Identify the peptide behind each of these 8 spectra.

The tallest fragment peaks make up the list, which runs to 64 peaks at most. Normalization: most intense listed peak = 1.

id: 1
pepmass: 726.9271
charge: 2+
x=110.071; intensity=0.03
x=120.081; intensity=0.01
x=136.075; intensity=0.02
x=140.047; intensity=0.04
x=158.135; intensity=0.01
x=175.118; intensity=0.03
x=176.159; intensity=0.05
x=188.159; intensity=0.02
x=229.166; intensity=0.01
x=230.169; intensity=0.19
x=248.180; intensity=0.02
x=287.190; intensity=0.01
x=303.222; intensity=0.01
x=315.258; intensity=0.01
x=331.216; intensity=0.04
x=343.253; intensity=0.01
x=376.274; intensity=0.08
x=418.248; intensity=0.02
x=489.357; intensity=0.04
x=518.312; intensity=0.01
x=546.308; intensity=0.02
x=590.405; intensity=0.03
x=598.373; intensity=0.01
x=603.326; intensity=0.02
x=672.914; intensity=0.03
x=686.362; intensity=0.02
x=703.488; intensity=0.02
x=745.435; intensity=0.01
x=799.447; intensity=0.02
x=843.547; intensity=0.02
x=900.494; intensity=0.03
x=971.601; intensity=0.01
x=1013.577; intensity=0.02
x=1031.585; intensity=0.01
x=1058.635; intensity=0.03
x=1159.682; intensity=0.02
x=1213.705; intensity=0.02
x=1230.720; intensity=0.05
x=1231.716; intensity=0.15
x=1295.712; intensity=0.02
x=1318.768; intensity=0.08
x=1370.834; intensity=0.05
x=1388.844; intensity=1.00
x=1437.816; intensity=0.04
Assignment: (+229.16)-TSQGM(+15.99)LTLK(+229.16) (90%)
Interpreted peaks: 230.17 (tag ion), 376.27 (y1), 331.22 (b1), 489.36 (y2), 1058.64 (y8-CH4SO), 590.41 (y3), 900.49 (b7-CH4SO), 843.55 (y6-CH4SO), 703.49 (y4), 418.25 (b2), 546.31 (b3), 1013.58 (b8-CH4SO), 686.36 (b5-CH4SO), 799.45 (b6-CH4SO), 603.33 (b4), 303.22 (a1), 971.60 (y7-CH4SO)

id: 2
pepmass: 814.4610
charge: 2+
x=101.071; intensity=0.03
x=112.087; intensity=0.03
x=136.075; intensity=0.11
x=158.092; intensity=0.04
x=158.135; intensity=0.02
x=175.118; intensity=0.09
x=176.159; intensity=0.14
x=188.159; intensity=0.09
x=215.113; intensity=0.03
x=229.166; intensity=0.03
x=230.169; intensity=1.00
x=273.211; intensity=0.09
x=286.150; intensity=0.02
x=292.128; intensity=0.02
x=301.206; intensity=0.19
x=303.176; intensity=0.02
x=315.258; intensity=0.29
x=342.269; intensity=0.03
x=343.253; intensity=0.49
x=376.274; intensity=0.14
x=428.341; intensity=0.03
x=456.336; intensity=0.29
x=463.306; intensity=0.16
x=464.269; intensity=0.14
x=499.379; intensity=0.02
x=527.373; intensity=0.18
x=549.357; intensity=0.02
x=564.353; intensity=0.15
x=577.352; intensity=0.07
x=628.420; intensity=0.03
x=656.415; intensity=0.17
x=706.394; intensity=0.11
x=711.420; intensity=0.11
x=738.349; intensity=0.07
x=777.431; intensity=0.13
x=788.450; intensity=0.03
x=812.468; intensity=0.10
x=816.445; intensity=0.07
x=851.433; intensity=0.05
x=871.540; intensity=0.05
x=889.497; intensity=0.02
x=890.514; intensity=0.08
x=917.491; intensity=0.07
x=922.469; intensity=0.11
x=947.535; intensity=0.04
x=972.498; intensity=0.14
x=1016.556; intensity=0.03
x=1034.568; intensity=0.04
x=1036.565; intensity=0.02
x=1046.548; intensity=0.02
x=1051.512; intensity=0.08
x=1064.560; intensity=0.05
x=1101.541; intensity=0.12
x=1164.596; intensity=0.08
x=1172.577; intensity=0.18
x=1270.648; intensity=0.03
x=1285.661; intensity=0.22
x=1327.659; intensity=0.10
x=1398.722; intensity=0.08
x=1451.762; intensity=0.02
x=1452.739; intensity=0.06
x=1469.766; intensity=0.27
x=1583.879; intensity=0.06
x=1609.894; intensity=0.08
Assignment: (+229.16)-ILAEC(+57.02)TFTSK(+229.16) (99%)
Interpreted peaks: 230.17 (tag ion), 343.25 (b1), 315.26 (a1), 456.34 (b2), 1285.66 (y9), 1172.58 (y8), 527.37 (b3), 656.42 (b4), 463.31 (y2), 564.35 (y3), 972.50 (y6), 376.27 (y1), 1101.54 (y7), 711.42 (y4), 812.47 (y5), 917.49 (b6), 816.45 (b5), 1064.56 (b7), 628.42 (a4), 788.45 (a5), 428.34 (a2), 889.50 (a6), 1046.55 (b7-H2O), 499.38 (a3), 1036.57 (a7)

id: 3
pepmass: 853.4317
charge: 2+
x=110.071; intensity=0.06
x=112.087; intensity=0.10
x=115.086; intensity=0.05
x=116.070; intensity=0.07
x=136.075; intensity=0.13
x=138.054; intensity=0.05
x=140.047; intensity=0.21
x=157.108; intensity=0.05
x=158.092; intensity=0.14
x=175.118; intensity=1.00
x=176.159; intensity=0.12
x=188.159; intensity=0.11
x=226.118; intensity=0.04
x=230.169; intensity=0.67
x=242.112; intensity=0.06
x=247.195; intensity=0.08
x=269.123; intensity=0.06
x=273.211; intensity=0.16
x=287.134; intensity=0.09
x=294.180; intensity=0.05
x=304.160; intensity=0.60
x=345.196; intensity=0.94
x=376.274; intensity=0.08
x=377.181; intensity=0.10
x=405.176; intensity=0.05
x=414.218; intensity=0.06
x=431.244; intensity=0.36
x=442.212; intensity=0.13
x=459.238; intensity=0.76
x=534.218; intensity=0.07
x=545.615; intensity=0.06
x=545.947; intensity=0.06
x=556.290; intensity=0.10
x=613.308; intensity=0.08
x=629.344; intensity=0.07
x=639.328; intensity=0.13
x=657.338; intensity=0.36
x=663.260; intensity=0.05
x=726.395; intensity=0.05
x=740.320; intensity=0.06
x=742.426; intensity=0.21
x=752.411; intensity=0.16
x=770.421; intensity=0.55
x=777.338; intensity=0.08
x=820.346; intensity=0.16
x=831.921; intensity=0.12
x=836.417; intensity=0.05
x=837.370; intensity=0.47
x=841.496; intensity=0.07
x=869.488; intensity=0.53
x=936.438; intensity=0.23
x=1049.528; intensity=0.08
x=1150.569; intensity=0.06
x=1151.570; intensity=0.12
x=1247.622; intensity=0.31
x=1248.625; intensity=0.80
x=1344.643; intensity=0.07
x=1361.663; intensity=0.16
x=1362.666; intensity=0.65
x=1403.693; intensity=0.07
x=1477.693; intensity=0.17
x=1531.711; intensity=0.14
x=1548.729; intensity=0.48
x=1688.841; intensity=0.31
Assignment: (+229.16)-DNPTIVPSGYEER (99%)
Interpreted peaks: 175.12 (y1), 345.20 (b1), 459.24 (b2), 230.17 (tag ion), 304.16 (y2), 770.42 (b5), 869.49 (b6), 837.37 (y7), 657.34 (b4), 431.24 (a2), 1247.62 (y11), 936.44 (y8), 742.43 (a5), 820.35 (y7-NH3), 752.41 (b5-H2O), 1361.66 (y12), 158.09 (y1-NH3), 136.08 (imm Y), 639.33 (b4-H2O), 442.21 (b2-NH3), 556.29 (b3), 112.09 (imm R-NH3), 287.13 (y2-NH3), 1049.53 (y9), 534.22 (internal PSGYE), 629.34 (a4), 841.50 (a6), 1344.64 (y12-NH3), 242.11 (internal PSG), 1150.57 (y10), 740.32 (y6), 405.18 (internal PSGY), 663.26 (internal PSGYEE), 157.11 (y1-H2O)

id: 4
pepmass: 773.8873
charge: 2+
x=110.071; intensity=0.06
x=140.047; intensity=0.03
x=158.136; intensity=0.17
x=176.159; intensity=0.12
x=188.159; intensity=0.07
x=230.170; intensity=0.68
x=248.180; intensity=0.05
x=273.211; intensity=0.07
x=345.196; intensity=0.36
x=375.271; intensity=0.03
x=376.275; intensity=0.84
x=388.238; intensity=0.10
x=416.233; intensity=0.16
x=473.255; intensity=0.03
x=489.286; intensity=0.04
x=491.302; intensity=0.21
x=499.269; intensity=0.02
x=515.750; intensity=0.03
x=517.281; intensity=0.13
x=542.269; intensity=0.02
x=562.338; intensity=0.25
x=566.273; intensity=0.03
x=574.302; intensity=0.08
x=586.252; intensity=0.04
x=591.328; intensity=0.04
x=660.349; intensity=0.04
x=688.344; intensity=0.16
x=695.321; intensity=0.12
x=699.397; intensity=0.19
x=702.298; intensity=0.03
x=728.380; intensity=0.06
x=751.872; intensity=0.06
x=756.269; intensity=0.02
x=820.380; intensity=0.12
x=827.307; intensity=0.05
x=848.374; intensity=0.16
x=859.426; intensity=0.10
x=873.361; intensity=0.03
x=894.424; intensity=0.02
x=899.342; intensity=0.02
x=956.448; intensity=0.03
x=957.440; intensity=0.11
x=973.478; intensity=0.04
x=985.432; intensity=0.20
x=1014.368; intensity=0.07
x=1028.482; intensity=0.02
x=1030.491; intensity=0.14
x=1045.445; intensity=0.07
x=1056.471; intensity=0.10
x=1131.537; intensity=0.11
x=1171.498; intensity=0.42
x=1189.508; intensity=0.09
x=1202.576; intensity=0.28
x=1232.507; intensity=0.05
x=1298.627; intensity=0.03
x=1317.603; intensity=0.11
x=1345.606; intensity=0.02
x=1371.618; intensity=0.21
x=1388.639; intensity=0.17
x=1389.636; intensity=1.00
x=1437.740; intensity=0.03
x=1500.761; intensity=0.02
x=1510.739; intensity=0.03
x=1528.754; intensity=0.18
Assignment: (+229.16)-DATGNC(+57.02)HADK(+229.16) (99%)
Interpreted peaks: 376.28 (y1), 230.17 (tag ion), 1171.50 (b9), 345.20 (b1), 1202.58 (y9), 562.34 (y3), 491.30 (y2), 985.43 (b7), 699.40 (y4), 848.37 (b6), 416.23 (b2), 688.34 (b5), 1030.49 (y7), 517.28 (b3), 820.38 (a6), 1131.54 (y8), 957.44 (a7), 1056.47 (b8), 388.24 (a2), 859.43 (y5), 574.30 (b4), 110.07 (imm H), 489.29 (a3), 660.35 (a5), 973.48 (y6), 586.25 (b9 2+), 956.45 (y6-NH3), 566.27 (y8 2+), 515.75 (y7 2+), 1028.48 (a8), 499.27 (b3-H2O)

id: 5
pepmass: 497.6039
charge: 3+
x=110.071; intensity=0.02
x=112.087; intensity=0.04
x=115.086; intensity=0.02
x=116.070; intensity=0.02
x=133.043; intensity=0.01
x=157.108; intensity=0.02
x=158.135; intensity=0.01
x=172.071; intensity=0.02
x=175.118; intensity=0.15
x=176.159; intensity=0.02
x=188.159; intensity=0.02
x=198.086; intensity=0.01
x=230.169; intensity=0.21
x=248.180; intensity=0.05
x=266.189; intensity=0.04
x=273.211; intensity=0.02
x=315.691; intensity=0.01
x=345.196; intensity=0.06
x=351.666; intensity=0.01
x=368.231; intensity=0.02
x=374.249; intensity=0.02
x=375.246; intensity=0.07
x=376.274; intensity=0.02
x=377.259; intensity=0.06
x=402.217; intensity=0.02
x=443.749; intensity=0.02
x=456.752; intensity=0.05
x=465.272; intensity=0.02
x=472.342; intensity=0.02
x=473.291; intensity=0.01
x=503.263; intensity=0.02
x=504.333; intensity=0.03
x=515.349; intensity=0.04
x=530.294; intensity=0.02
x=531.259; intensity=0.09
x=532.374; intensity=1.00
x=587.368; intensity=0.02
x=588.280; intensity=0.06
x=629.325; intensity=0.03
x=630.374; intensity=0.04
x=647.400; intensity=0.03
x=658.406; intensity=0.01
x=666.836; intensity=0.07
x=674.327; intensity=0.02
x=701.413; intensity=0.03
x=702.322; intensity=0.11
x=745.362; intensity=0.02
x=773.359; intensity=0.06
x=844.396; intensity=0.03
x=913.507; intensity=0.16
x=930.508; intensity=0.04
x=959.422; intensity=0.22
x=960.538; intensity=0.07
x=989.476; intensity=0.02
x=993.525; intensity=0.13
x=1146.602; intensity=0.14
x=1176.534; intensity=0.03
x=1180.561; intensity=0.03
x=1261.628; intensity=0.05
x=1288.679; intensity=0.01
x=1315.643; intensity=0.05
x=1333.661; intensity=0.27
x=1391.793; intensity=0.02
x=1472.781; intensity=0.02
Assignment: (+229.16)-DGEGNAADK(+229.16)R (99%)
Interpreted peaks: 532.37 (y2), 959.42 (b8), 230.17 (tag ion), 175.12 (y1), 1146.60 (y9), 702.32 (b5), 531.26 (b3), 960.54 (y7), 345.20 (b1), 773.36 (b6), 588.28 (b4), 630.37 (y3-NH3), 515.35 (y2-NH3), 112.09 (imm R-NH3), 701.41 (y4-NH3), 647.40 (y3), 844.40 (b7), 402.22 (b2), 503.26 (a3), 172.07 (internal GN), 745.36 (a6), 674.33 (a5), 443.75 (y6-NH3 2+), 157.11 (y1-H2O), 315.69 (y3-NH3 2+), 473.29 (internal DK(+229.16))

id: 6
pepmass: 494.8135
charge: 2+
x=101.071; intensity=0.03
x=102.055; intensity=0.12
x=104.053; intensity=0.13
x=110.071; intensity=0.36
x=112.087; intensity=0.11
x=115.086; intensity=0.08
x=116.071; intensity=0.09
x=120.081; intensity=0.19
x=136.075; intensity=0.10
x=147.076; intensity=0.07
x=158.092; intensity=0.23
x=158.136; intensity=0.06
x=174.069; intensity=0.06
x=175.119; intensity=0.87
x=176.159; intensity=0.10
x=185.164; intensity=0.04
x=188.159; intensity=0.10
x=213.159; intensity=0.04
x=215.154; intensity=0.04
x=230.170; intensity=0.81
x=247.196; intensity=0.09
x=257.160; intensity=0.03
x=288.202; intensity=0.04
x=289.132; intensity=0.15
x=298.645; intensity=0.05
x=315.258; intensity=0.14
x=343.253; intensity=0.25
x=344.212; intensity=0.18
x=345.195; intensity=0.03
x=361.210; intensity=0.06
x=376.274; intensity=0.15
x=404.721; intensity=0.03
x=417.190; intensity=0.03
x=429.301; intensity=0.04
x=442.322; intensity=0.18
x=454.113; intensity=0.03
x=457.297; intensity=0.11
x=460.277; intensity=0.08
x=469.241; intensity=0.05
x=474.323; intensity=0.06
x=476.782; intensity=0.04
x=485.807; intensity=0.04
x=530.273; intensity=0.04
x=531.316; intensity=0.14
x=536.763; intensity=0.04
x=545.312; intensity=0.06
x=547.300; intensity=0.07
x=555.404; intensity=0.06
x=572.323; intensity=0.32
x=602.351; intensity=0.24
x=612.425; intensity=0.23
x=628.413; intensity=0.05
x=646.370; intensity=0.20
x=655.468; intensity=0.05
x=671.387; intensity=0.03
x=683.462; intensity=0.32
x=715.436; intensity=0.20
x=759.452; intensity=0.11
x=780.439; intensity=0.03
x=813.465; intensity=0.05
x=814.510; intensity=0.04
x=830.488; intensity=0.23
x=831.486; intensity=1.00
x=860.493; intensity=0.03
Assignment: (+229.16)-IVIGAMR (98%)
Interpreted peaks: 175.12 (y1), 230.17 (tag ion), 683.46 (b5), 343.25 (b1), 612.43 (b4), 158.09 (y1-NH3), 646.37 (y6), 442.32 (b2), 289.13 (y2-NH3), 315.26 (a1), 104.05 (imm M), 112.09 (imm R-NH3), 547.30 (y5), 555.40 (b3), 655.47 (a5), 530.27 (y5-NH3), 814.51 (b6), 485.81 (parent-H2O 2+), 417.19 (y4-NH3)

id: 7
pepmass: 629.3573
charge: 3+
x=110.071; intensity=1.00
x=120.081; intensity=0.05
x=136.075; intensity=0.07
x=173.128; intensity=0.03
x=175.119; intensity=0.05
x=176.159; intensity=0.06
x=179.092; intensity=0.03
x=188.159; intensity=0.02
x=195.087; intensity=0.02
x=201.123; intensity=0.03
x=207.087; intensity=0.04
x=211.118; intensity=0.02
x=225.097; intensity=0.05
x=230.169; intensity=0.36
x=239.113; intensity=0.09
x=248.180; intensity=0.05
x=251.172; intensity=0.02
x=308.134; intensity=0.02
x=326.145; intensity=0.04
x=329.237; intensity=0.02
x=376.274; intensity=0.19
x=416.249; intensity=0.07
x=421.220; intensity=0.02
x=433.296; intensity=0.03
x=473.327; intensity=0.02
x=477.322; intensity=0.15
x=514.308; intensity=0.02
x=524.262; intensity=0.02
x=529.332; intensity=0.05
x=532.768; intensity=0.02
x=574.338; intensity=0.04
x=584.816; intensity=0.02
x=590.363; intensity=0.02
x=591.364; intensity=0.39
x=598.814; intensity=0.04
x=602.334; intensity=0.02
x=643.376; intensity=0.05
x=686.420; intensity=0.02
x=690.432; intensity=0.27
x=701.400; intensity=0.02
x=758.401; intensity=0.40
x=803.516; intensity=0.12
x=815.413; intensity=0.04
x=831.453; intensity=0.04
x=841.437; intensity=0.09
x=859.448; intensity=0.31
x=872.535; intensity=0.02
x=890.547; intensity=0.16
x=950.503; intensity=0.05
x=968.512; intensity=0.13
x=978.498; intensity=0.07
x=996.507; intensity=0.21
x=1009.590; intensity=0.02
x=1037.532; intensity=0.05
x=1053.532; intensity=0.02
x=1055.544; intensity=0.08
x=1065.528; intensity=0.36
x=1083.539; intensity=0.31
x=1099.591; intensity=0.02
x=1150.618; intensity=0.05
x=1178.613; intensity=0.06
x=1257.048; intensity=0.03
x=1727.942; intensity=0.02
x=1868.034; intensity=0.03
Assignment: (+229.16)-WLNDTHSLVNTK(+229.16) (99%)
Interpreted peaks: 110.07 (imm H), 758.40 (b4), 591.36 (y3), 1065.53 (b7-H2O), 230.17 (tag ion), 859.45 (b5), 1083.54 (b7), 690.43 (y4), 996.51 (b6), 376.27 (y1), 890.55 (y6), 477.32 (y2), 968.51 (a6), 803.52 (y5), 841.44 (b5-H2O), 239.11 (internal TH), 1055.54 (a7), 978.50 (b6-H2O), 416.25 (b1), 1178.61 (b8-H2O), 225.10 (internal HS), 529.33 (b2), 643.38 (b3), 831.45 (a5), 598.81 (b8 2+), 574.34 (y3-NH3), 207.09 (internal HS-H2O), 326.15 (internal THS), 201.12 (internal SL), 173.13 (internal SL-CO), 514.31 (y7 2+), 308.13 (internal THS-H2O), 1009.59 (y7-H2O), 872.54 (y6-H2O), 211.12 (internal TH-CO)

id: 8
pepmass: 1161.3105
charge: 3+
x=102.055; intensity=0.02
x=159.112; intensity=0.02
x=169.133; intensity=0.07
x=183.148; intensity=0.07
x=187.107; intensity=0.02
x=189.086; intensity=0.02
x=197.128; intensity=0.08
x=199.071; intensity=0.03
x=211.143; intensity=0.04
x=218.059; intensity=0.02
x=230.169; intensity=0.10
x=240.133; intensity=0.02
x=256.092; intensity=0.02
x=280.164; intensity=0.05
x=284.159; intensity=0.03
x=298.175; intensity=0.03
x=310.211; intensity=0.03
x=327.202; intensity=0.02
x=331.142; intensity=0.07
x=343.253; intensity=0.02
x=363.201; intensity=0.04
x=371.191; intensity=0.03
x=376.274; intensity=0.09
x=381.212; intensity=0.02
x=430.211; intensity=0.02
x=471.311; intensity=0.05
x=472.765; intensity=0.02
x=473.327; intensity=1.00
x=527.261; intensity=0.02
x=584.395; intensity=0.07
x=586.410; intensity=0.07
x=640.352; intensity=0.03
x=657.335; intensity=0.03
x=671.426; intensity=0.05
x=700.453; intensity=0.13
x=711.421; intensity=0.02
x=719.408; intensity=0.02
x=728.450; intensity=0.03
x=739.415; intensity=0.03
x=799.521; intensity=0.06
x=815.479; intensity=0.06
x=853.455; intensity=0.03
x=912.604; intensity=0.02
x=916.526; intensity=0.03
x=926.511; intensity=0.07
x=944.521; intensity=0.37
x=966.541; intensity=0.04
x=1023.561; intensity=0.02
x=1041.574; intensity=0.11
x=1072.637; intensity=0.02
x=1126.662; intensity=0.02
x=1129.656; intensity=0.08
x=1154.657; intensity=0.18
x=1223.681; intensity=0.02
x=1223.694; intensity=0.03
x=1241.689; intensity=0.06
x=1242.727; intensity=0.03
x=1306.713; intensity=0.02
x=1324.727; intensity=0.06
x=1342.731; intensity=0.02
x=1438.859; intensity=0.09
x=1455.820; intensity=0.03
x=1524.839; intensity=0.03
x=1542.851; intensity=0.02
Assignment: (+229.16)-LQISGSEPISTLSVEGSEPVLGC(+57.02)LVNIPK(+229.16) (99%)
Interpreted peaks: 473.33 (y2), 944.52 (b7), 1154.66 (b9), 700.45 (y4), 1041.57 (b8), 230.17 (tag ion), 1438.86 (y11), 376.27 (y1), 197.13 (internal PV), 1129.66 (y8), 586.41 (y3), 169.13 (internal PV-CO), 183.15 (internal PI-CO), 926.51 (b7-H2O), 584.40 (b3), 331.14 (internal LGC(+57.02)), 815.48 (b6), 799.52 (y5), 1324.73 (b11-H2O), 1241.69 (b10), 280.16 (internal PIS-H2O), 471.31 (b2), 671.43 (b4), 211.14 (internal PI), 1455.82 (b12), 310.21 (internal PVL), 916.53 (a7), 1524.84 (b13-H2O), 728.45 (b5), 298.18 (internal PIS), 527.26 (internal PVLGC(+57.02)), 1072.64 (y7), 1542.85 (b13), 1126.66 (a9), 912.60 (y6), 1342.73 (b11), 343.25 (b1), 430.21 (internal VLGC(+57.02)), 189.09 (internal ST), 187.11 (internal SV), 218.06 (internal GC(+57.02)), 711.42 (b5-NH3), 1023.56 (b8-H2O), 102.06 (imm E), 1223.68 (b10-H2O), 159.11 (internal SV-CO), 327.20 (internal LVN)

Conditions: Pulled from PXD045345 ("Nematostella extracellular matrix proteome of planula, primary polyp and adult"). Organism of origin: Nematostella vectensis. Mesoglea decellularized with N-lauryl-sarcosinate and water washes; proteins solubilized in 1 M DTT at 90 °C, TCA precipitated, SP3 trypsin digestion, TMT10plex labelling pooled as TMT9plex, offline high pH RP fractionation, LC-MS/MS on Q Exactive. Digest: trypsin. Instrument: Q Exactive.